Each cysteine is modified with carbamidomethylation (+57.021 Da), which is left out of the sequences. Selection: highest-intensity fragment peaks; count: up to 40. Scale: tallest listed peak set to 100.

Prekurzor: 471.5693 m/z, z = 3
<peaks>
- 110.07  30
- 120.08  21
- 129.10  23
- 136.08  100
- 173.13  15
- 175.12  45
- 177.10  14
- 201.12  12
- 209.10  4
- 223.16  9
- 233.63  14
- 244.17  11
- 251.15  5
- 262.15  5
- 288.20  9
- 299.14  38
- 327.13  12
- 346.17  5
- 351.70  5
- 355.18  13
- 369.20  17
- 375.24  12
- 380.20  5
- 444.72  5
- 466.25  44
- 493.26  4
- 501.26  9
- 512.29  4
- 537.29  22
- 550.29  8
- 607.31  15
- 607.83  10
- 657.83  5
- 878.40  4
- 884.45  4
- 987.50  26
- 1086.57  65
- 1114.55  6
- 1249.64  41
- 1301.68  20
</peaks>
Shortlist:
  YYVTVIDAPGHR with a sodium ion in place of a proton (+21.982 Da); the site is not settled (prob. 90%)
Marked peaks: 110.07 is imm(H), 136.08 is imm(Y), 173.13 is internal-VT-CO, 175.12 is y(1), 201.12 is internal-VT, 233.63 is y(4)²⁺, 299.14 is a(2), 327.13 is b(2), 369.20 is y(3), 466.25 is y(4), 537.29 is y(5), 987.50 is y(9), 1086.57 is y(10), 1249.64 is y(11)

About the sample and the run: Species sampled: Sordaria macrospora. Experimental condition: material: mycelium; medium: biomalt maize medium (BMM), liquid; time: 3 days growth; extract: anti-TagRFP-T pulldown, in-gel tryptic digest. enzyme=trypsin. Acquired on Q Exactive HF. Charge deconvolution was applied to those fragments whose charge was readable.